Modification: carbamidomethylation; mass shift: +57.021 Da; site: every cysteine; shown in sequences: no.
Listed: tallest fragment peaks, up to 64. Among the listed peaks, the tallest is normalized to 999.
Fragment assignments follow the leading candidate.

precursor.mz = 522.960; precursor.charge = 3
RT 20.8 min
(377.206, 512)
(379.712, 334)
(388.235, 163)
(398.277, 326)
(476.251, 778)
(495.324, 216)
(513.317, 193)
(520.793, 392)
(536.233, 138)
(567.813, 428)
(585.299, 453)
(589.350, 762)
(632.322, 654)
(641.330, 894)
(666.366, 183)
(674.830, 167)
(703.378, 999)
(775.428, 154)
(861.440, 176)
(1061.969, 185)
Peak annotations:
m/z 476.251: y4
m/z 703.378: y6
m/z 861.440: y8
m/z 585.299: y11 2+
m/z 398.277: b4
m/z 495.324: b5
Candidate: KIGVPPNSANLTEAR (prob. 90%)
Modified residues: none; Theoretical neutral mass: 1565.8526 Da; Bonds covered: 5 of 14; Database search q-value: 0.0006; Protein match: NADH dehydrogenase [ubiquinone] 1 alpha subcomplex subunit 6 (At3g12260, Q9LHI0); Location: 9-23; Residues whose order the peaks leave open: K1-V4, P6-N7, S8-A9, N10-L11, T12-R15

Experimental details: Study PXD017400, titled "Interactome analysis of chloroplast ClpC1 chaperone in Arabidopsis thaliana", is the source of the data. The specimen is from Arabidopsis thaliana. Conditions of this sample: material: rosette leaf, StrepTactin affinity eluate. Digest: trypsin. Recorded on Q Exactive.